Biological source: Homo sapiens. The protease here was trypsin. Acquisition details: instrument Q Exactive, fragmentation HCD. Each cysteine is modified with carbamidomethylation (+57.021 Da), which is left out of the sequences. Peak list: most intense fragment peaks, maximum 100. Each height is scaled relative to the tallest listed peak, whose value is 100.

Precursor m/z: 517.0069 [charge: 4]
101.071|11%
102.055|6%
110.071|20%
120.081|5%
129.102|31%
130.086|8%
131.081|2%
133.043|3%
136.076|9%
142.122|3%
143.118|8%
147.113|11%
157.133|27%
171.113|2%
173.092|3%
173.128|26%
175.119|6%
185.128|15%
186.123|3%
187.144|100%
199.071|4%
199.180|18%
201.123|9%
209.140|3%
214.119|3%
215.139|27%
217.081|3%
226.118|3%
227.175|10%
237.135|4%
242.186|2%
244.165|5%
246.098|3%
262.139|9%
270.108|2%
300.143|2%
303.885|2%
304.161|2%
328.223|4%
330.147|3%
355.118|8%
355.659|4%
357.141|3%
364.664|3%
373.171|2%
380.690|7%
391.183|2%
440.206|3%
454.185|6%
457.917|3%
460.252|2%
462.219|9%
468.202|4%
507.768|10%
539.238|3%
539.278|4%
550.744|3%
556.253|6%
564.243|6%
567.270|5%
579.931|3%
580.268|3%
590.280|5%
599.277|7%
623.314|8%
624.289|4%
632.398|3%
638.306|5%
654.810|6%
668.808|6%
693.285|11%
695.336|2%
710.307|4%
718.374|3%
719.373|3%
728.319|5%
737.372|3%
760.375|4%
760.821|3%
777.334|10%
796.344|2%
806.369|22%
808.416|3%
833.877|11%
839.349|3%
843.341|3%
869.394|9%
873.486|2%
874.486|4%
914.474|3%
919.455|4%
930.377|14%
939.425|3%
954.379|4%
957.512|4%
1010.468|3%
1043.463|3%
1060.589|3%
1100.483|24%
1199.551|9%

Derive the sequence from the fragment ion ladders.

The precursor ion at m/z 517.0069 carries charge 4+, so its neutral mass is 2063.998 Da.

y ions, from the C-terminus, starting at water plus a proton (19.018):
y1 147.113: +128.095 = K
y2 262.139: +115.026 = D
y3 391.183: +129.044 = E
y4 462.219: +71.036 = A
y5 599.277: +137.058 = H
y6 728.319: +129.042 = E
y7 843.341: +115.022 = D
y8 930.377: +87.036 = S
y9 1043.463: +113.086 = L/I
y10 1100.483: +57.020 = G
y11 1199.551: +99.068 = V
The gap from the last y ion to the whole peptide (MH+) is 865.45, which corresponds to an open gap

b ladder, read from the N-terminal end, beginning with a proton (1.007):
b2 215.139: +214.132 = a gap, perhaps L/I + T
b3 328.223: +113.084 = L/I

b 328.223 plus y 1199.551 differs from the neutral mass plus two protons by 538.24 = an open gap

Reading, N- to C-terminus: [214.132]L[538.24]VGLSDEHAEDK (unresolved stretches are given as masses). Mass does not tell L from I, so L stands for either.

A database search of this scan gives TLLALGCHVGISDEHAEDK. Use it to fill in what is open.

214.132 Da is TL, whose residues add up to 214.132.
538.24 Da is ALGC(cam)H, whose residues add up to 538.232.
The whole peptide comes to 2063.995 Da, against 2063.998 measured.

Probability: 99%
Fragment ions: Imm-E at 102.055, Imm-H at 110.071, y1-H2O at 129.102, y1-NH3 at 130.086, Imm-C(cam) at 133.043, internal LG-CO at 143.118, y1 at 147.113, internal LA-CO at 157.133, internal LG at 171.113, internal IS-CO at 173.128, internal LA at 185.128, a2 at 187.144, internal LL-CO at 199.180, internal IS at 201.123, internal HV-CO at 209.140, b2 at 215.139, internal LL at 227.175, internal HV at 237.135, y2 at 262.139, y5^2 at 300.143, b3 at 328.223, internal GCH at 355.118, y6-H2O^2 at 355.659, y6^2 at 364.664, y3-H2O at 373.171, y3 at 391.183, internal GCHV at 454.185, y4 at 462.219, internal LGCH at 468.202, y10^2 at 550.744, y15^3 at 556.253, y16^3 at 579.931, y16^3 isotope at 580.268, y5 at 599.277, y12^2 at 668.808, y6-H2O at 710.307, y6 at 728.319, y14^2 at 777.334, y15^2 at 833.877, y7 at 843.341, y16^2 at 869.394, y8 at 930.377, y9 at 1043.463, y10 at 1100.483, y11 at 1199.551